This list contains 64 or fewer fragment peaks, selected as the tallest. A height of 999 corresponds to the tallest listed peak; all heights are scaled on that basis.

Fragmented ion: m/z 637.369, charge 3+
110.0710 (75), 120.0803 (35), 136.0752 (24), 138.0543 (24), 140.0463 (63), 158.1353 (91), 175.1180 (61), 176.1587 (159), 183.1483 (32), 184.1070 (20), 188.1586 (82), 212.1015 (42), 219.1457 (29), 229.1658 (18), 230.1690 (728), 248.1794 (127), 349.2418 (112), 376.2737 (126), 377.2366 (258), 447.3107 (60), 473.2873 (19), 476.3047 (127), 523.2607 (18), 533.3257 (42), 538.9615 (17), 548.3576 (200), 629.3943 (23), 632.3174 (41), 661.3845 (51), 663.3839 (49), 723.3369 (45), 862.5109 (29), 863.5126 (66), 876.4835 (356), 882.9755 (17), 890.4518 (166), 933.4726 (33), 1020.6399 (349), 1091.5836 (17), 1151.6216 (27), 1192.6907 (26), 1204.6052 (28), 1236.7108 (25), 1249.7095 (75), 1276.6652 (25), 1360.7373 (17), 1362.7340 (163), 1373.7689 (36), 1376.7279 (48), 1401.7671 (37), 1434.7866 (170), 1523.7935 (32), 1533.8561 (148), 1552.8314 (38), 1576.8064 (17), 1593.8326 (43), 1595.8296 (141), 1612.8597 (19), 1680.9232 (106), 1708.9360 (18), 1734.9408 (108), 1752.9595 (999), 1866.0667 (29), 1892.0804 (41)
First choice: [TMT6plex]-FVGQGGDK[TMT6plex]DTAK[TMT6plex] (secure)
Calculated monoisotopic mass: 1909.0878 Da | From protein: CID domain-containing protein (NEMVEDRAFT_v1g106870, A7S712) | Protein positions: 91-102 | Taxon: Nematostella vectensis | Precursor neutral mass: 1909.085 Da
Peak labels: F immonium (120.0803), whole tag (230.1690), a1 (349.2418), y1 (376.2737), b1 (377.2366), y2 (447.3107), b2 (476.3047), b3 (533.3257), y3 (548.3576), b4 (661.3845), y4 (663.3839), b7 (890.4518), y5 (1020.6399), y7 (1192.6907), y8 (1249.7095), y9-NH3 (1360.7373), b9 (1362.7340), y10 (1434.7866), y11 (1533.8561)

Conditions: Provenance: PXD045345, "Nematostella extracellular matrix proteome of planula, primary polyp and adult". The sample derives from Nematostella vectensis. Sample details: material: decellularized mesoglea (extracellular matrix). Proteins were subjected to digestion with trypsin. The spectra were recorded on Q Exactive.